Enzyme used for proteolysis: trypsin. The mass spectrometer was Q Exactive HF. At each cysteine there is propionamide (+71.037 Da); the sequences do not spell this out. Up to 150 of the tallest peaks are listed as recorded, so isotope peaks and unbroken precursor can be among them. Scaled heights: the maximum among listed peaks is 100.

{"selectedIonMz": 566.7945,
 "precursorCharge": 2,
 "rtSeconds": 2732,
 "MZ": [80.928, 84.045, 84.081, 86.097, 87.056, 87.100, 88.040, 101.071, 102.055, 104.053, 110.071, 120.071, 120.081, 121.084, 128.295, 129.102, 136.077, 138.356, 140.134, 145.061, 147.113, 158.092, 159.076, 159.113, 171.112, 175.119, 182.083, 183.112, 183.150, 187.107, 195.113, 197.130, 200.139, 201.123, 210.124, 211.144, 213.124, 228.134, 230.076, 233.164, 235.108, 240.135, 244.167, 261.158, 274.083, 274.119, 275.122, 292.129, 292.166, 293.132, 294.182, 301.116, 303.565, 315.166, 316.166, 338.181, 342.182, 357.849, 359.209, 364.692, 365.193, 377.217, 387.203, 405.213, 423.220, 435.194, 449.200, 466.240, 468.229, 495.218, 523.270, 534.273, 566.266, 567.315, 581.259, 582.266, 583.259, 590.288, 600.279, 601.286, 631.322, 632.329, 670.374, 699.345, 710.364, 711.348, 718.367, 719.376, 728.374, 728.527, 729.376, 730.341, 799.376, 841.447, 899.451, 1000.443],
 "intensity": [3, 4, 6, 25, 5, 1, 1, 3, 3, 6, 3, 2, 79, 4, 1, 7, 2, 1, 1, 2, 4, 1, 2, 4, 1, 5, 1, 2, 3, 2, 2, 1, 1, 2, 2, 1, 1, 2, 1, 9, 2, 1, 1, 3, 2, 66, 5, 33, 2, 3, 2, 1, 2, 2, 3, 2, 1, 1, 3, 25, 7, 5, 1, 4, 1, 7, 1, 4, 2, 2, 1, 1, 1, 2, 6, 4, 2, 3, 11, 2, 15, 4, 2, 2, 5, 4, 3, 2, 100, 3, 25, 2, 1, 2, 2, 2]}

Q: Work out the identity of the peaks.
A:
84.081 imm K-NH3
86.097 imm L/I
87.056 imm N
87.100 imm L/I isotope
120.081 imm F
121.084 imm F isotope
129.102 y1-H2O+
145.061 b2+
147.113 y1+
183.150 internal LP-CO
195.113 internal PP
197.130 internal PV
211.144 internal LP
235.108 internal SF
261.158 y2+
274.119 b3-H2O+
275.122 b3-H2O+ isotope
292.129 b3+
293.132 b3+ isotope
294.182 internal PPV
316.166 y5++
364.692 y6++
365.193 y6++ isotope
377.217 a4+
387.203 b4-H2O+
405.213 b4+
468.229 internal PPVC
534.273 y4+
582.266 internal PPVCN
631.322 y5+
632.329 y5+ isotope
711.348 y6-NH3+
728.374 y6+
729.376 y6+ isotope

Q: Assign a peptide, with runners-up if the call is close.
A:
  GSFLPPVCNK: 0.99